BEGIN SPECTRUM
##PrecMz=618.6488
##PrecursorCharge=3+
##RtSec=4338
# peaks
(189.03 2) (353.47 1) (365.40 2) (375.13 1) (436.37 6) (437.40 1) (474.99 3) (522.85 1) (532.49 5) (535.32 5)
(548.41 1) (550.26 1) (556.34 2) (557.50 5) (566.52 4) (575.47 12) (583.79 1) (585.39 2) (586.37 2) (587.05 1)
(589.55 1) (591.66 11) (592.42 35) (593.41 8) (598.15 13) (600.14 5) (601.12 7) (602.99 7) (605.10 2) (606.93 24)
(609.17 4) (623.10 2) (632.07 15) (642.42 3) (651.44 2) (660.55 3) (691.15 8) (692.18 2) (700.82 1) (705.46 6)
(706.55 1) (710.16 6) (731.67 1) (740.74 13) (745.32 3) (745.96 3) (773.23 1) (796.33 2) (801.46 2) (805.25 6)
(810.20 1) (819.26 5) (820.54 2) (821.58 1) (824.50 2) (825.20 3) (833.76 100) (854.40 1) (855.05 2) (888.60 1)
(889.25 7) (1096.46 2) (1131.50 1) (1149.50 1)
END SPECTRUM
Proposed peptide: STGEVM[Oxidation]GLDKDLGVAFAK, probability 99%
Formula: C80H132N20O28S
Theoretical neutral mass: 1852.9241 Da
Explained intensity: 66%
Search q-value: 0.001
Order taken from the database: S1-T2, M6-L8, A17-K18
Fragment assignments: 365.40 = y3 | 436.37 = y4 | 437.40 = y4 M+1 | 474.99 = y9(2+) | 532.49 = y10(2+) | 535.32 = y5 | 566.52 = b11-H2O(2+) | 575.47 = b11(2+) | 592.42 = y6 | 593.41 = y6 M+1 | 632.07 = b12(2+) | 651.44 = b13-H2O(2+) | 660.55 = b13(2+) | 691.15 = y13(2+) | 705.46 = y7 | 706.55 = y7 M+1 | 710.16 = b14(2+) | 740.74 = y14(2+) | 745.32 = b15(2+) | 805.25 = y15(2+) | 819.26 = b16(2+) | 820.54 = y8 | 821.58 = y8 M+1 | 824.50 = y16-H2O(2+) | 833.76 = y16(2+)

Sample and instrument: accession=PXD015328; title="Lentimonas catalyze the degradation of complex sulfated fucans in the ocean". The study examines how the marine verrucomicrobium Lentimonas sp. CC4 degrades complex sulfated fucans from brown algae using a large plasmid carrying many glycoside hydrolases and sulfatases. Proteomes were compared across cultures grown in minimal medium on different carbon sources (iota-carrageenan, galactose, fucose, and sulfated fucans from two algae), in triplicate. Conditions of this sample: organism: Lentimonas sp; material: cells; extract: soluble proteins, in-gel tryptic digest. The peptides come from proteins digested with trypsin. Fragmentation: CID; instrument: LTQ Orbitrap. Fragment m/z values are accurate only to about 0.5.